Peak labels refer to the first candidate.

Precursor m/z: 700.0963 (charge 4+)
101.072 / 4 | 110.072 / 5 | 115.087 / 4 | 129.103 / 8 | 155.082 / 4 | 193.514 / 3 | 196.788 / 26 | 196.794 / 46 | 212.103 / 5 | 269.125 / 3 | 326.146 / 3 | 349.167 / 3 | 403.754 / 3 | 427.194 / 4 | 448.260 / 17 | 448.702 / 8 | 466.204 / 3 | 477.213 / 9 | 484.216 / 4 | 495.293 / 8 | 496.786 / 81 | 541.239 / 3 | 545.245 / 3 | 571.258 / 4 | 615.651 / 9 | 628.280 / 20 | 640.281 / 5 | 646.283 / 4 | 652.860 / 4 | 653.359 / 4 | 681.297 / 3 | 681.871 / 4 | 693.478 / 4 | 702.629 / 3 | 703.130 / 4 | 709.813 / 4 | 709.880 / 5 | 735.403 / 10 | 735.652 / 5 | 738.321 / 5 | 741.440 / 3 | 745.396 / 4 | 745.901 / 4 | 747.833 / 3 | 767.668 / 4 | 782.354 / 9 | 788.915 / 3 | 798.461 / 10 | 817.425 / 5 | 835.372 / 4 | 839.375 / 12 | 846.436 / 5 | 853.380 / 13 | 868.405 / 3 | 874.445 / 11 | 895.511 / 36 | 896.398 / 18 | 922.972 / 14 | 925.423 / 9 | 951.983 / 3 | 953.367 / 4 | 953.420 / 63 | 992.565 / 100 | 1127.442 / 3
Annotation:
y8	741.440
y9 +G	798.461
y10 +P	895.511
y10^2+	448.260
y11 +P	992.565
y11^2+	496.786
y14^2+ +PSQ	652.860
y16^2+ +GG	709.880
y17^2+ +A	745.396
y18^2+ +S	788.915
y19^2+ +G	817.425
y21^2+ +GG	874.445
y22^2+ +P	922.972
y22^3+	615.651
b7	571.258
b8 +G	628.280
b10 +PG	782.354
b11 +G	839.375
b12 +G	896.398
b12^2+	448.702
b13 +G	953.420
b13^2+	477.213
y1-18	129.103
b15-18^2+	545.245
b19-18^2+	681.297
b20-18^2+	709.813
b21-18^2+	738.321
a2	101.072
a12	868.405
a13	925.423
int(GP)	155.082
int(GGP)	212.103
int(GGGP)	269.125
int(PGGGG)	326.146
int(PGGGSA)	427.194
y14^2+ iso1	653.359
y17^2+ iso1	745.901
Match: AGDRGGGGPGGGGPGGGSAGGPSQPPGGGGPGIRK [90%]
Mods: none
Calculated monoisotopic mass: 2796.3400 Da
Mass error: +5.7 ppm
Bond coverage: 16 of 34
Protein: Far upstream element-binding protein 2 (KHSRP, Q92945)
Position in protein: 37-71
Protein's organism: Homo sapiens
Stretches of unproven order: A1-G7, P9-G10, P22-Q24, G28-K35

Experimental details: The origin of the sample is Homo sapiens. Experimental condition: strain: HEK293; material: cells; fraction: 10. The fragmentation method was HCD.